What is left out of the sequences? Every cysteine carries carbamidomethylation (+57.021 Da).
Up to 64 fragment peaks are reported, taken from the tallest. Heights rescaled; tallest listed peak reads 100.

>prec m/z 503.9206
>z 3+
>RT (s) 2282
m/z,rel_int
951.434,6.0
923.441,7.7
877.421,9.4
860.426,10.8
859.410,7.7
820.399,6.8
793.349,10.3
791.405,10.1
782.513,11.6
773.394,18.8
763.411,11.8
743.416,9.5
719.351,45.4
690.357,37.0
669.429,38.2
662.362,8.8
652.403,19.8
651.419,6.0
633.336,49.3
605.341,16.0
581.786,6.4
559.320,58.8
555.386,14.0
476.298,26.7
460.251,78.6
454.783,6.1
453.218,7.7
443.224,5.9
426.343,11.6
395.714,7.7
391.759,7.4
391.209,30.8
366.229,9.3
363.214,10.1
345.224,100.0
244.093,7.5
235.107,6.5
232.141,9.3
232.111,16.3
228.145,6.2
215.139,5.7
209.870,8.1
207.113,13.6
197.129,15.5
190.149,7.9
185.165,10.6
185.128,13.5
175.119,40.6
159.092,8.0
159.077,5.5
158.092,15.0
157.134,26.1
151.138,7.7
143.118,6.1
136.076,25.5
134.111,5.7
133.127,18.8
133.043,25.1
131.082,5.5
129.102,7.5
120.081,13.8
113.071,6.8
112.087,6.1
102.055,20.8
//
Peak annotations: 175.119: y1 +R | 345.224: y3 +GL | 460.251: y4 +D | 559.320: y5 +V | 719.351: y6 +C | 820.399: y7 +T | 877.421: y8 +G | 228.145: b2 +RA | 391.209: b3 +Y | 633.336: b5 +LE | 690.357: b6 +G | 791.405: b7 +T | 951.434: b8 +C | 158.092: y1-NH3 | 443.224: y4-NH3 | 859.410: y8-H2O | 773.394: b7-H2O | 363.214: a3 | 605.341: a5 | 662.362: a6 | 763.411: a7 | 923.441: a8 | 131.082: internal GT-CO | 159.077: internal GT | 207.113: internal AY-CO | 235.107: internal AY | 102.055: immonium E | 112.087: immonium R-NH3 | 133.043: immonium C(cam) | 136.076: immonium Y
Interpretation: RAYLEGTCVDGLR 99%
Mods: only the fixed ones; Molecular formula: C63H104N20O21S; Monoisotopic mass: 1508.7406 Da; Error: -0.4 ppm; Share of listed intensity explained: 63%

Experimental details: Origin (species): Homo sapiens. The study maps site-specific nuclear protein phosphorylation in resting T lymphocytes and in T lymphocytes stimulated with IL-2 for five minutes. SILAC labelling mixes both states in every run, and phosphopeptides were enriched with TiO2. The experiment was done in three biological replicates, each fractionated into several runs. Sample details: material: T lymphocyte nuclei; silac mix: resting vs IL-2 stimulated 5 min. The spectra were recorded with HCD fragmentation.